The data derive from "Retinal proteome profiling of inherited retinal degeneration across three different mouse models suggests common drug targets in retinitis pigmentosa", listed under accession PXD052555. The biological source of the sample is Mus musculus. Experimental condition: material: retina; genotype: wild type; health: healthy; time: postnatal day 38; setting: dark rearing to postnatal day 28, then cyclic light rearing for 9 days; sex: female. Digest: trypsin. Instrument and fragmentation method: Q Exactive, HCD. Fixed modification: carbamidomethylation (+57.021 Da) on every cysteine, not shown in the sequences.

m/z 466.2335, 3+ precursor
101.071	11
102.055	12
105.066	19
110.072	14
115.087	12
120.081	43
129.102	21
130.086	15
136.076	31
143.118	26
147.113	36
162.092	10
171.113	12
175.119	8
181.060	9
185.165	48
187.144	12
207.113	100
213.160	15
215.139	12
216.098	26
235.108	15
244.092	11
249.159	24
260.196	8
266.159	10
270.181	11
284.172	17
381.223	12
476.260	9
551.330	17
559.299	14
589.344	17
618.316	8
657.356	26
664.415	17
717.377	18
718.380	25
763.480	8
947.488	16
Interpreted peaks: {"207.113": "a2", "120.081": "immonium F", "147.113": "y1", "129.102": "y1-H2O", "284.172": "y2", "947.488": "y8", "130.086": "y1-NH3", "235.108": "b2", "559.299": "y4", "110.072": "immonium H", "101.071": "immonium Q", "266.159": "y2-H2O"}
Ranked matches:
1. SFSQSSTLFQHK (0.90)
Mods: none
Chemical formula: C62H93N17O20
Calculated monoisotopic mass: 1395.6783 Da
Mass error: +0.3 ppm
Bonds covered: 5 of 11
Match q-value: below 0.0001
Neutral mass: 1395.679 Da